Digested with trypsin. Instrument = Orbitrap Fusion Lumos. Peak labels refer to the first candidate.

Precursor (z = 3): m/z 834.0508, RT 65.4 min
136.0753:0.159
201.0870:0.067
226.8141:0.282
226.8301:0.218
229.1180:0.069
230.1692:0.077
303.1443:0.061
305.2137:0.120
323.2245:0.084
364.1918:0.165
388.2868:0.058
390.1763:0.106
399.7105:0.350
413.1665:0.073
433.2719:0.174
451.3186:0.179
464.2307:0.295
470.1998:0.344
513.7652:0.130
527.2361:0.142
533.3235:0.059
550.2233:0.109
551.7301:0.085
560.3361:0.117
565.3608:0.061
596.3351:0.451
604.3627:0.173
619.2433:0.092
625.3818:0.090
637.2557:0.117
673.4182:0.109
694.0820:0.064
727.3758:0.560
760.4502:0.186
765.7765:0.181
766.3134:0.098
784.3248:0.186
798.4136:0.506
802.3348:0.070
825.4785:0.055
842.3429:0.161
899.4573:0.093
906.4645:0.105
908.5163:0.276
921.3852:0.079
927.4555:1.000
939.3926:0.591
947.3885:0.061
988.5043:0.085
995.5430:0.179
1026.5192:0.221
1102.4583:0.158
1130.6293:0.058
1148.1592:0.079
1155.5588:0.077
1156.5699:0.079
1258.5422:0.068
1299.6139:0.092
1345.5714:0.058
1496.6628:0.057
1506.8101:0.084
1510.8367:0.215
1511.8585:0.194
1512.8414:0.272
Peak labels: 303.1443 (y2); 390.1763 (y3); 527.2361 (y4); 842.3429 (y7); 939.3926 (y8); 470.1998 (y8(2+)); 1102.4583 (y9); 551.7301 (y9(2+)); 1258.5422 (y11); 1345.5714 (y12); 433.2719 (b1); 596.3351 (b2); 727.3758 (b3); 798.4136 (b4); 927.4555 (b5); 1026.5192 (b6); 1155.5588 (b7); 1299.6139 (b9); 921.3852 (y8-18); 899.4573 (a5); 201.0870 (int(AE)); 229.1180 (int(EV)); 413.1665 (int(PGEE)); 550.2233 (int(PGEEH)); 637.2557 (int(PGEEHS)); 136.0753 (imm(Y)); 305.2137 (cleaved tag); 1156.5699 (b7 M+1)
Proposed sequence: [+304.2071]-QYMAEVESGVYPGEEHSFH
Match probability: 99%
Modified residues: a TMTpro tag on the N-terminus | Formula: C105[13C]7H159N25[15N]2O36S | Calculated monoisotopic mass: 2499.1337 Da | Share of listed intensity explained: 54% | Bonds covered: 15 of 18 | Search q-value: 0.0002 | Observed mass: 2499.131 Da | Order not fixed by the main ion series: G13-E15, F18-H19